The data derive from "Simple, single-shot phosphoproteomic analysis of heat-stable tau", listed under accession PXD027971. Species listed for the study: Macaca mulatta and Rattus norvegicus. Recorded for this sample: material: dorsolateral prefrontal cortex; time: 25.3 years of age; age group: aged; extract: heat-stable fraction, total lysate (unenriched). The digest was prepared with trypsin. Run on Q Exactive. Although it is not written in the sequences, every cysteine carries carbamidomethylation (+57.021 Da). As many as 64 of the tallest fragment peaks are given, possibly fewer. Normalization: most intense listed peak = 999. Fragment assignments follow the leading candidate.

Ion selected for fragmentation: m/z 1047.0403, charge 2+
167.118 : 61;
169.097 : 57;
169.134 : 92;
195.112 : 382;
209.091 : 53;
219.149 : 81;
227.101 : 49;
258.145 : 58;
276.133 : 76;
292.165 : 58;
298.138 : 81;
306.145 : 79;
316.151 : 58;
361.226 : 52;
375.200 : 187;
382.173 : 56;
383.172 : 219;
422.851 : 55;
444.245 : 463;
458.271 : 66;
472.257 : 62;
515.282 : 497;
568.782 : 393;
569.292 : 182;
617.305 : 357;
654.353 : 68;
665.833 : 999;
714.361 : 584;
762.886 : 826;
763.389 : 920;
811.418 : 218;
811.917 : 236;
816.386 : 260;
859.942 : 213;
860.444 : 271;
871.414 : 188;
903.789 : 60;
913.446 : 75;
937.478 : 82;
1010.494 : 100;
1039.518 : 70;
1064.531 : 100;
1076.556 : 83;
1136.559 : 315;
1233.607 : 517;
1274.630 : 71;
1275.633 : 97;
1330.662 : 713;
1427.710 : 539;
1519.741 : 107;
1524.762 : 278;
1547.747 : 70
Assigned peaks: 665.833 [y14^2+], 763.389 [y16^2+ isotope], 762.886 [y16^2+], 1330.662 [y14], 714.361 [y15^2+], 1427.710 [y15], 1233.607 [y13], 515.282 [y5], 444.245 [y4], 568.782 [y12^2+], 195.112 [internal PP], 617.305 [y13^2+], 1136.559 [y12], 1524.762 [y16], 860.444 [y18^2+ isotope], 811.917 [y17^2+ isotope], 811.418 [y17^2+], 859.942 [y18^2+], 871.414 [y9], 375.200 [b3], 219.149 [a2], 298.138 [internal PAE], 276.133 [internal FQ], 1039.518 [y11], 472.257 [b4], 167.118 [internal PP-CO], 258.145 [y2-H2O], 292.165 [internal PPP], 169.097 [internal PA]
Possible sequences:
  VFQPPPPPPPPAPSGDAPAEK [almost certain, 99%]
Modified residues: none
Calculated monoisotopic mass: 2092.0629 Da
Intensity explained: 82%
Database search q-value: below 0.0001
Protein match: Protein phosphatase 1 regulatory subunit 9B (PPP1R9B, F7G993)
Protein positions: 250-270
Organism: Macaca mulatta
Residues the ladder does not order: V1-Q3, P11-A12, P13-D16, P18-K21